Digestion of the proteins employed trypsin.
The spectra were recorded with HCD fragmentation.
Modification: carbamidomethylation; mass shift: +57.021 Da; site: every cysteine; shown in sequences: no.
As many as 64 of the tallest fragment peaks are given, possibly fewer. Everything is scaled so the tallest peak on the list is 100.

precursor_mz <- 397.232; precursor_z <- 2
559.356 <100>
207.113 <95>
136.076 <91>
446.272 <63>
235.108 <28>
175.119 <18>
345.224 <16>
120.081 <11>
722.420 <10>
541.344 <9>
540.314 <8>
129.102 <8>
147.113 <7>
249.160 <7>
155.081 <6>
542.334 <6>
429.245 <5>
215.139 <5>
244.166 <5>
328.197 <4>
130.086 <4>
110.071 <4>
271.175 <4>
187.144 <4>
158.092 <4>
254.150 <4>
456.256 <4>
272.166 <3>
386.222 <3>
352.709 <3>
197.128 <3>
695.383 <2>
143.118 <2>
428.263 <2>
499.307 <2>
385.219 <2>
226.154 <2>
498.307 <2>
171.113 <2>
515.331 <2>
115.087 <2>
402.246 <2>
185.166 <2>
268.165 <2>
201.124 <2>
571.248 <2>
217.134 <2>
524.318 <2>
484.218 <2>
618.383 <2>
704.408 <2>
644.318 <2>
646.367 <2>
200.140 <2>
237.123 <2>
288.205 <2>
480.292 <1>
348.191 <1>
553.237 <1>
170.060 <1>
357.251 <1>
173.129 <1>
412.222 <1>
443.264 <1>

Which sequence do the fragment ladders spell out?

From precursor m/z 397.232 and charge 2+, the neutral mass comes to 792.449 Da.

y ladder (C-terminus first), start = water + proton (19.018):
y1 175.119: +156.101 = R
y2 288.205: +113.086 = L/I
y3 345.224: +57.019 = G
y4 446.272: +101.048 = T
y5 559.356: +113.084 = L/I
y6 722.420: +163.064 = Y
End of the y ladder to MH+: 71.04 = A

b ions, from the N-terminus, starting at a proton (1.007):
b2 235.108: +234.101 = a gap that may be A + Y, or F + S, or H + P (this step gives no order)
b3 348.191: +113.083 = L/I

Sequence matched: AYLTGIR (theoretical mass 792.449 Da). Note that the steps do not separate L from I.

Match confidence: very strong
Ion assignments: imm(Y) (136.076), internal GI-CO (143.118), y1-NH3 (158.092), internal GI (171.113), y1 (175.119), internal LT-CO (187.144), internal LT-H2O (197.128), a2 (207.113), internal LT (215.139), b2 (235.108), y2-NH3 (271.175), y2 (288.205), y3-NH3 (328.197), y3 (345.224), b3 (348.191), y6-H2O++ (352.709), y4-H2O (428.263), y4-NH3 (429.245), y4 (446.272), y5-H2O (541.344), y5-NH3 (542.334), y5 (559.356), y6-H2O (704.408), y6 (722.420)